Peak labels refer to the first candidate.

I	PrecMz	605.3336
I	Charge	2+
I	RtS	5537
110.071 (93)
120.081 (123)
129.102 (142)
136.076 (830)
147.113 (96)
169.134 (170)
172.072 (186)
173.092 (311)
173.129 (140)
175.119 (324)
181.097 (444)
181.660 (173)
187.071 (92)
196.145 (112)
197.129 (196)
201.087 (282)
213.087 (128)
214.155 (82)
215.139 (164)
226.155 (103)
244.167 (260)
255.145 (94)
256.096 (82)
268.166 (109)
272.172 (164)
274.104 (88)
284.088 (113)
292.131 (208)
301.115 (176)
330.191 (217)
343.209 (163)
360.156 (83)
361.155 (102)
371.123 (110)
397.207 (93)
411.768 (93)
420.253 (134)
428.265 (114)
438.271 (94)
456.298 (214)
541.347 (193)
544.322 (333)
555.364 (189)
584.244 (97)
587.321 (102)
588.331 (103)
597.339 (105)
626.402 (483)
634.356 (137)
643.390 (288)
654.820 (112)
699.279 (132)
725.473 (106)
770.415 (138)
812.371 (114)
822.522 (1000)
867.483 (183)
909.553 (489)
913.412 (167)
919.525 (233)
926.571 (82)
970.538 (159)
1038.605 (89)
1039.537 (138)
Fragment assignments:
* 175.119 = y1
* 272.172 = y2
* 343.209 = y3
* 456.298 = y4
* 555.364 = y5
* 626.402 = y6
* 725.473 = y7
* 822.522 = y8
* 411.768 = y8++
* 909.553 = y9
* 1038.605 = y10
* 172.072 = b2
* 301.115 = b3
* 255.145 = y2-NH3
* 284.088 = b3-NH3
* 371.123 = b4-NH3
* 256.096 = int GES-H2O
* 268.166 = int PVA
* 274.104 = int GES
Peptide: NGESPVAVLAPR (prob. 99%)
Mods: none
Calculated monoisotopic mass: 1208.6513 Da
Error: +1.1 ppm
Intensity explained: 35%
Bonds covered: 10 of 11
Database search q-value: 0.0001
Protein match: 2-oxoglutarate oxidoreductase subunit KorA (korA, O53182)
Measured neutral mass: 1208.653 Da
Order not shown by the fragments: N1-G2
Likely interfering peptide: AELEGEM[+15.9949]GDSHVGLQAR (3+, m/z 605.62): b2 201.087, y5 544.322, y6 643.390, y8 867.483, y10 1039.537

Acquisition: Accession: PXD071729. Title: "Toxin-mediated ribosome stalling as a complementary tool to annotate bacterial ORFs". Origin (species): Mycobacterium tuberculosis H37Rv. The proteins were cleaved with trypsin. Acquisition instrument: Orbitrap Eclipse.